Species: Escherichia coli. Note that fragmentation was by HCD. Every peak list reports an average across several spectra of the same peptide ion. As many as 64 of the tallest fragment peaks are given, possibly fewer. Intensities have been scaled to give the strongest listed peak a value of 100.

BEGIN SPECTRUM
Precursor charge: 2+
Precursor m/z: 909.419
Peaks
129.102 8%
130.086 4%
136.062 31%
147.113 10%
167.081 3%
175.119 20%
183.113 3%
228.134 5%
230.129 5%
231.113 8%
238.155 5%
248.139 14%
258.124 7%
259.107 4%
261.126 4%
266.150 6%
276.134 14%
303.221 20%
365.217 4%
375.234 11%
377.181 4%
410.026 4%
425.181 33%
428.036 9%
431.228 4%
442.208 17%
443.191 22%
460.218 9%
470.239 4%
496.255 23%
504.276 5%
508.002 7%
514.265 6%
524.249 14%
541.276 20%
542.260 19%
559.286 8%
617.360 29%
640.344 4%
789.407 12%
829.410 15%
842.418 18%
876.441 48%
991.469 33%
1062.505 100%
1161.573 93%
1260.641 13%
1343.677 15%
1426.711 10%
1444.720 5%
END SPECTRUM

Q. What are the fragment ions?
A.
175.119,y1
375.234,y3
504.276,y4
617.360,y5
789.407,y7
876.441,y8
991.469,y9
1062.505,y10
1161.573,y11
1260.641,y12
276.134,b2
377.181,b3
1343.677,y13-H3PO4
1444.720,y14-H3PO4
258.124,b2-H2O
259.107,b2-NH3
460.218,b4-H3PO4
559.286,b5-H3PO4
248.139,a2

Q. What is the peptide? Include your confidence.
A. QFTT(ph)VVADSGDIESIR (near certain)

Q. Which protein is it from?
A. Transaldolase A (talA, P0A867), residues 9 to 24.

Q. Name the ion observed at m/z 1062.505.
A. The peak at m/z 1062.505 is y10: the last 10 residues (ADSGDIESIR), charge 1+.

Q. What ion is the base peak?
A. At m/z 1062.505: y10, corresponding to the last 10 residues (ADSGDIESIR), charge 1+.